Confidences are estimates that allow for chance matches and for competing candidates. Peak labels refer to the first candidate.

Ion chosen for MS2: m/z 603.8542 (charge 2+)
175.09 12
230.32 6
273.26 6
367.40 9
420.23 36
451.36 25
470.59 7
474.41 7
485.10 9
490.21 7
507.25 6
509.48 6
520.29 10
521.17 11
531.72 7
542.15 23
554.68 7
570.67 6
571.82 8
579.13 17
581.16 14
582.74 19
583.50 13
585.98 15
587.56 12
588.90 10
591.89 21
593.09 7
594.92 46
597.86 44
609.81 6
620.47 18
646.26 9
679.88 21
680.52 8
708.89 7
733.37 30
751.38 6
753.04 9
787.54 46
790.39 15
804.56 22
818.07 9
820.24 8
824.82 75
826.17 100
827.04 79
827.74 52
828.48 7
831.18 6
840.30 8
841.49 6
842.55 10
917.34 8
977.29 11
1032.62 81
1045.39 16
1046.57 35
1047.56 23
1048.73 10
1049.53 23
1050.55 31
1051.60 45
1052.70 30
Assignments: 1032.62 = b7; 787.54 = y7; 594.92 = precursor-H2O++; 420.23 = b1; 733.37 = b4; 804.56 = b5; 620.47 = b3; 175.09 = y1; 474.41 = y4; 273.26 = y2-NH3; 507.25 = b2
Best hit: [TMTpro]-DSLIAIDR
Confidence: very strong, 99%
PTMs: a TMTpro tag on the N-terminus
Elemental formula: C46[13C]7H92N12[15N]2O17
Calculated mass: 1205.6940 Da
Bonds covered: 6 of 7
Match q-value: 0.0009
From protein: DNA-directed RNA polymerase I subunit RPA1 (POLR1A, O95602)
Position in protein: 365-372
Organism: Homo sapiens
Neutral mass: 1205.694 Da
Order not fixed by the main ion series: I6-D7

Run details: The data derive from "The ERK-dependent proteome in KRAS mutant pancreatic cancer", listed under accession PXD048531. The sample analysed here came from Homo sapiens. For digestion, trypsin was used. Data were collected with CID fragmentation on Orbitrap Fusion Lumos. Expect fragment mass errors of up to 0.5 m/z.